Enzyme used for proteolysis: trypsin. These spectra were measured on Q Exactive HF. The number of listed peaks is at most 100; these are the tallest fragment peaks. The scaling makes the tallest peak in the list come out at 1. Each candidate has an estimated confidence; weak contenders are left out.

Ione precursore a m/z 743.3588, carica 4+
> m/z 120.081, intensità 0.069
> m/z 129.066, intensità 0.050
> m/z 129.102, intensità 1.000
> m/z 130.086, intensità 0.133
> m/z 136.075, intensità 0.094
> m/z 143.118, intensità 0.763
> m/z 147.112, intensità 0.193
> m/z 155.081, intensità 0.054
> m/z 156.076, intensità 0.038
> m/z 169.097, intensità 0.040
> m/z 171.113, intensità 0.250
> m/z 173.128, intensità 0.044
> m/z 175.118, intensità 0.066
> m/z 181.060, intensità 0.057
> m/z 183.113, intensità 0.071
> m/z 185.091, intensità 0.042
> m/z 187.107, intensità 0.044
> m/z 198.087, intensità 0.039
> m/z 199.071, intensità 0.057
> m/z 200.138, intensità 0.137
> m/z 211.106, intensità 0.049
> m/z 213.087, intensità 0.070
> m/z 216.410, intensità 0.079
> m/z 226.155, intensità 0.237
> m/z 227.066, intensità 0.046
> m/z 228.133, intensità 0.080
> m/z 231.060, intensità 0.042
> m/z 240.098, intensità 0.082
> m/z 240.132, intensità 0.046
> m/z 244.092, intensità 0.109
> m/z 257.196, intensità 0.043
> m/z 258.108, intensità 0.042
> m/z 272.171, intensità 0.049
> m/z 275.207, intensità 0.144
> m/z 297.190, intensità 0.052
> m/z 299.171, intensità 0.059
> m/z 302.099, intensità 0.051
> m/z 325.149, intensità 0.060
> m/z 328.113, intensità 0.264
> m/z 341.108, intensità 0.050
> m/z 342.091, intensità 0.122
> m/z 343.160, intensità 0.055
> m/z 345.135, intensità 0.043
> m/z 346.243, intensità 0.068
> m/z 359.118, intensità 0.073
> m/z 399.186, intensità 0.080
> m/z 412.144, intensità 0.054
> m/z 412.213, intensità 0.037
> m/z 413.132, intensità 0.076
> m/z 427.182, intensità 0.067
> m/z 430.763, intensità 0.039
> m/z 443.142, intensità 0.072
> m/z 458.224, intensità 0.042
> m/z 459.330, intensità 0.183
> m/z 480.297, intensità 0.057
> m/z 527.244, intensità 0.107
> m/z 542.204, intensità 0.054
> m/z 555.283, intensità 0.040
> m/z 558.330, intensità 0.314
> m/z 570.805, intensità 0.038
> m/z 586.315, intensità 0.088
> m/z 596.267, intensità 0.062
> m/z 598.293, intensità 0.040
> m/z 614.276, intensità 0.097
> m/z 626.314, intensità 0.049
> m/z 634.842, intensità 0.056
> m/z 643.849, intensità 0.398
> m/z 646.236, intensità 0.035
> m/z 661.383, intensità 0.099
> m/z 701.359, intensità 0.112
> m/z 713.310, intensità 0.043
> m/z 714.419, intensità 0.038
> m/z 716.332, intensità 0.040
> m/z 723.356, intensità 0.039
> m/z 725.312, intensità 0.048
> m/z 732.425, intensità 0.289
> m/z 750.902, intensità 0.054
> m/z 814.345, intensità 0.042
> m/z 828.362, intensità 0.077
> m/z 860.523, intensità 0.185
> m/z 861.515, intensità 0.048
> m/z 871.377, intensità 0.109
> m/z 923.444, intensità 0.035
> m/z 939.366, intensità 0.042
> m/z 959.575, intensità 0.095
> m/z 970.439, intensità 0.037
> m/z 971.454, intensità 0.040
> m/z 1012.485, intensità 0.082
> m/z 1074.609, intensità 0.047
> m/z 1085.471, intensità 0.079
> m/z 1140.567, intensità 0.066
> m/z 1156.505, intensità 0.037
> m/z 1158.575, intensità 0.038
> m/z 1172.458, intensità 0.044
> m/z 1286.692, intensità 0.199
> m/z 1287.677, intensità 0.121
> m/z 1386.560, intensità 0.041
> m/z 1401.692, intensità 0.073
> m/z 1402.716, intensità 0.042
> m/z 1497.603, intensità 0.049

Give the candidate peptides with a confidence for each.
AVQDDAPKADDSEQVDPDDVKASDLAKK - 99%

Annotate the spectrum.
y1-18 129.102
y1-17 130.086
a2 143.118
y1 147.112
b2 171.113
y2-18 257.196
y2 275.207
int APK 297.190
b3 299.171
int DDA 302.099
int DPD 328.113
int VQD 343.160
y3 346.243
int QDD 359.118
int VDPD 427.182
y8^2 430.763
int DPDD 443.142
int DDVK 458.224
y4 459.330
y9^2 480.297
int PKADD 527.244
y11-18^2 586.315
int PKADDS 614.276
int PDDVKA 626.314
y12-18^2 634.842
y12^2 643.849
y6 661.383
y13^2 701.359
y7-18 714.419
y7 732.425
y14^2 750.902
y8 860.523
y10 1074.609
y12 1286.692

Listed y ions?
y1, y2, y3, y4, y6, y7, y8, y9, y10, y12, y13 and y14.

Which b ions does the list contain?
b2 and b3.

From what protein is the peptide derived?
Hsp90 chaperone protein kinase-targeting subunit (CNMCM8927_002196, A0AAN5YGD4, Aspergillus lentulus), residues 219 to 246.

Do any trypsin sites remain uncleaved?
The peptide has 3, after K8, K21 and K27.